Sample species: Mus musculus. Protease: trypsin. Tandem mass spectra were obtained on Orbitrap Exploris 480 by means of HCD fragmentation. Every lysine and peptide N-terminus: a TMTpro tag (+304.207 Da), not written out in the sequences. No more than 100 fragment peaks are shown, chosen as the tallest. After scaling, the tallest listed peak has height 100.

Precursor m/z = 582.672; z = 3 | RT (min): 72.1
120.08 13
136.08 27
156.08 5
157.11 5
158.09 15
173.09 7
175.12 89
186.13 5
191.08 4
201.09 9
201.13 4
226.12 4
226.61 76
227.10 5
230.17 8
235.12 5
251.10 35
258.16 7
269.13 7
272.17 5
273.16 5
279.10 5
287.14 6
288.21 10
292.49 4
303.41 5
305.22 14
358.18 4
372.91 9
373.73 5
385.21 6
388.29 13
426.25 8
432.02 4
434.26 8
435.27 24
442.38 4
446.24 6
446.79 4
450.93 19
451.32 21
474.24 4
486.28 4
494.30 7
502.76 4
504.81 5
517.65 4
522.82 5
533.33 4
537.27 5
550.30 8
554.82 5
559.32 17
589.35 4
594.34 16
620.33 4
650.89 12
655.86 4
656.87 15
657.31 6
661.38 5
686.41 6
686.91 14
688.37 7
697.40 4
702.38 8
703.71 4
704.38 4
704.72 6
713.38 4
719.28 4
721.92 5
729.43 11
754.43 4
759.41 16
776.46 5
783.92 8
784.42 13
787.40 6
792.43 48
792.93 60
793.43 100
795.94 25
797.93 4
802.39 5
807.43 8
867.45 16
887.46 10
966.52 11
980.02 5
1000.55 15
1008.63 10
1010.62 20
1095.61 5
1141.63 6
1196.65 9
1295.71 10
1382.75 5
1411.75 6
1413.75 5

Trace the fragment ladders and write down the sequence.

A neutral mass of 1744.994 Da follows from the precursor at m/z 582.672 with charge 3+.

The y series goes from the C-terminus, and its starting value is water plus a proton (19.018):
y1 175.12: +156.10 = R
y 446.24: +271.12 = a gap (could be D + R, in either order)
y 559.32: +113.08 = L/I
y 688.37: +129.05 = E
y 759.41: +71.04 = A
y 887.46: +128.05 = Q
y 1000.55: +113.09 = L/I
MH+ exceeds the last y ion by 745.45, corresponding to an unread stretch

b fragments, read from the N-terminus, starting with one proton (1.007):
b1 434.26: +433.25 = E with the terminal +304.21
b2 533.33: +99.07 = V

Joining the ladders at b 533.33 and y 1000.55: 213.13 = a gap (could be G + R, or N + V, in either order)

Putting the steps together: EV<gap 213.13>LQAEL<gap 271.12>R. This is not a full sequence. Each L may be isoleucine.

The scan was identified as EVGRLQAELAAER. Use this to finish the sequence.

Gap 213.13 -> GR (213.123)
Gap 271.12 -> AAE (271.117)
Calculated mass 1744.976 Da; observed 1744.994 Da.

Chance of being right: 99%
Assigned peaks:
mz,ion
175.12,y1
446.24,y4
559.32,y5
688.37,y6
759.41,y7
887.46,y8
1000.55,y9
656.87,y12++
434.26,b1
533.33,b2
373.73,b4++
494.30,b6++
594.34,b8++
650.89,b9++
686.41,b10++
721.92,b11++
157.11,y1-H2O
158.09,y1-NH3
287.14,y2-NH3
358.18,y3-NH3
1196.65,y11-NH3
1295.71,y12-NH3
729.43,b4-NH3
385.21,int AELA
305.22,tag ion